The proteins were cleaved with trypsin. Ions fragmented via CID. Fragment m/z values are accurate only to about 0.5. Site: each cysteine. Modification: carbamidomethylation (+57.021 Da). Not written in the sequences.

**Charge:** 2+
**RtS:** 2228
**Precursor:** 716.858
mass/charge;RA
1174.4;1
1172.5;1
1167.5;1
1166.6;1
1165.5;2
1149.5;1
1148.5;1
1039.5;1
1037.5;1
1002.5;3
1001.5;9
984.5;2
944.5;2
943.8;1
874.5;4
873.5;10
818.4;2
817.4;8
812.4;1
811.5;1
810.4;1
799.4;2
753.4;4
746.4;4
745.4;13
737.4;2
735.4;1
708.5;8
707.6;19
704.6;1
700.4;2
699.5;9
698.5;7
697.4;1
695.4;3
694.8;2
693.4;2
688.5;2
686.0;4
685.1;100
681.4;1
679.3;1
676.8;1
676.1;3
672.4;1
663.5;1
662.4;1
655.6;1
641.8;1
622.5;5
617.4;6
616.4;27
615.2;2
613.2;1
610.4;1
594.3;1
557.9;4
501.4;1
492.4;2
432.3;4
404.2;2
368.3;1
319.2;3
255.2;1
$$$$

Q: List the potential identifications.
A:
* (+42.01)-M(+15.99)EIQKEPSGVTR (99%)

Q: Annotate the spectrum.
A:
319.2	b_2+
557.9	y_10++
616.4	y_6+
617.4	y_6+ 13C
622.5	y_11++
707.6	parent-H2O++
745.4	y_7+
746.4	y_7+ 13C
799.4	b_6-H2O+
817.4	b_6+
818.4	b_6+ 13C
873.5	y_8+
874.5	y_8+ 13C
1001.5	b_8+ or y_9+

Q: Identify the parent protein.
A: Bcl-2 Bcl-2 homology region 1-3 domain-containing protein (A0A8W8NCT7), residues 7 to 18 (shared; other genes: 1).